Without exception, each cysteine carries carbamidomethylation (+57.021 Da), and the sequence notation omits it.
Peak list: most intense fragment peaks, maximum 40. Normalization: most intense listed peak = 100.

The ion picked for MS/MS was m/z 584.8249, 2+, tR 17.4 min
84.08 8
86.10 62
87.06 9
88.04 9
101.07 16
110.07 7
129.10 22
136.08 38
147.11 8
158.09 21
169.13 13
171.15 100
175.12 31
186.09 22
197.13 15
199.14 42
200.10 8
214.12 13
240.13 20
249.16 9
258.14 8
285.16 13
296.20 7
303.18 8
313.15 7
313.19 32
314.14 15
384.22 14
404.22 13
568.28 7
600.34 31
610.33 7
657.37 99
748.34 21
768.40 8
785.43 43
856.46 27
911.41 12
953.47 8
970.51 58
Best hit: VVNAQGPVTGAR
Certainty: 0.99
Not ruled out: none
Mods: none | Elemental formula: C49H85N17O16 | Precursor error: -0.7 ppm | Intensity explained: 75% | Backbone bonds with an ion: 8 of 11 | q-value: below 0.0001 | Organism: Myxococcus xanthus | Measured neutral mass: 1167.635 Da
Marked peaks: 87.06: Imm-N, 101.07: Imm-Q, 158.09: y1-NH3, 169.13: internal-PV-CO, 171.15: a2, 175.12: y1, 186.09: internal-NA, 197.13: internal-PV, 199.14: b2, 200.10: internal-AQ, 214.12: internal-VN, 240.13: internal-VTG-H2O, 258.14: internal-VTG, 285.16: internal-VNA, 303.18: y3, 313.19: b3, 314.14: internal-NAQ, 384.22: b4, 404.22: y4, 600.34: y6, 657.37: y7, 768.40: y8-NH3, 785.43: y8, 856.46: y9, 953.47: y10-NH3, 970.51: y10

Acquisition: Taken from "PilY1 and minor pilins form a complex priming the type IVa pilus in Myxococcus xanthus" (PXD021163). The biological material was derived from Myxococcus xanthus DK 1622. Conditions of this sample: strain: DK1622 derivative. The digesting enzyme was trypsin. Source instrument: Q Exactive.